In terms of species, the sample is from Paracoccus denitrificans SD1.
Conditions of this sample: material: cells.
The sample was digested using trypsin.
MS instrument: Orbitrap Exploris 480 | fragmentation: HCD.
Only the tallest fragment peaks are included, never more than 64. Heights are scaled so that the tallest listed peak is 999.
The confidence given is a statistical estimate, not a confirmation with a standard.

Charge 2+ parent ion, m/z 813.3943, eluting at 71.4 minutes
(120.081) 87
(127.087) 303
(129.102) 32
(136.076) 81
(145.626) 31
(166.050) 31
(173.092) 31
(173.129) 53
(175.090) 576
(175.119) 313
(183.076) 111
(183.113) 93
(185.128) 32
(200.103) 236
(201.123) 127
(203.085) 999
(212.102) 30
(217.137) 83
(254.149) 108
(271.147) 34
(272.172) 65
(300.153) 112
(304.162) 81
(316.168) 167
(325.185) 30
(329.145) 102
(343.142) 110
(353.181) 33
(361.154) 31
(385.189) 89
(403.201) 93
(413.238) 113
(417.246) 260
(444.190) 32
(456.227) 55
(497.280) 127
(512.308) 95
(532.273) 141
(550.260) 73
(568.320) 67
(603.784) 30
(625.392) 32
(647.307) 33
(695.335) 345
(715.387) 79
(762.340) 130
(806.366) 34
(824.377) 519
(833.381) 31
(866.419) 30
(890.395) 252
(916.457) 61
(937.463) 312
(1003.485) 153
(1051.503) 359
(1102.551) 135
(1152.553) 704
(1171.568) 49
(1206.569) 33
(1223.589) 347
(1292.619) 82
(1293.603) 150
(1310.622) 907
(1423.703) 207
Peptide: AMISATNLEYDLER - 99%
Mods: none
Formula: C69H112N18O25S
Calculated monoisotopic mass: 1624.7767 Da
Mass error: -1.6 ppm
Explained intensity: 70%
Bonds covered: 12 of 13
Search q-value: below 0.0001
Source protein: L-seryl-tRNA(Sec) selenium transferase (selA, A1AYS1)
Taxon: Paracoccus denitrificans
Observed mass: 1624.774 Da
Stretches of unproven order: A1-M2
What each peak is:
(120.081) 87 <?>
(127.087) 303 <?>
(129.102) 32 <?>
(136.076) 81 <Y immonium>
(145.626) 31 <?>
(166.050) 31 <?>
(173.092) 31 <AT internal>
(173.129) 53 <IS-CO internal>
(175.090) 576 <a2>
(175.119) 313 <y1>
(183.076) 111 <?>
(183.113) 93 <IS-H2O internal>
(185.128) 32 <?>
(200.103) 236 <?>
(201.123) 127 <IS internal>
(203.085) 999 <b2>
(212.102) 30 <?>
(217.137) 83 <?>
(254.149) 108 <?>
(271.147) 34 <?>
(272.172) 65 <?>
(300.153) 112 <?>
(304.162) 81 <y2>
(316.168) 167 <b3>
(325.185) 30 <?>
(329.145) 102 <?>
(343.142) 110 <?>
(353.181) 33 <?>
(361.154) 31 <?>
(385.189) 89 <b4-H2O>
(403.201) 93 <b4>
(413.238) 113 <?>
(417.246) 260 <y3>
(444.190) 32 <?>
(456.227) 55 <b5-H2O>
(497.280) 127 <?>
(512.308) 95 <?>
(532.273) 141 <y4>
(550.260) 73 <?>
(568.320) 67 <?>
(603.784) 30 <y10-NH3 2+>
(625.392) 32 <?>
(647.307) 33 <y11-NH3 2+>
(695.335) 345 <y5>
(715.387) 79 <?>
(762.340) 130 <?>
(806.366) 34 <y6-H2O>
(824.377) 519 <y6>
(833.381) 31 <?>
(866.419) 30 <?>
(890.395) 252 <?>
(916.457) 61 <?>
(937.463) 312 <y7>
(1003.485) 153 <?>
(1051.503) 359 <y8>
(1102.551) 135 <?>
(1152.553) 704 <y9>
(1171.568) 49 <?>
(1206.569) 33 <y10-NH3>
(1223.589) 347 <y10>
(1292.619) 82 <y11-H2O>
(1293.603) 150 <y11-NH3>
(1310.622) 907 <y11>
(1423.703) 207 <y12>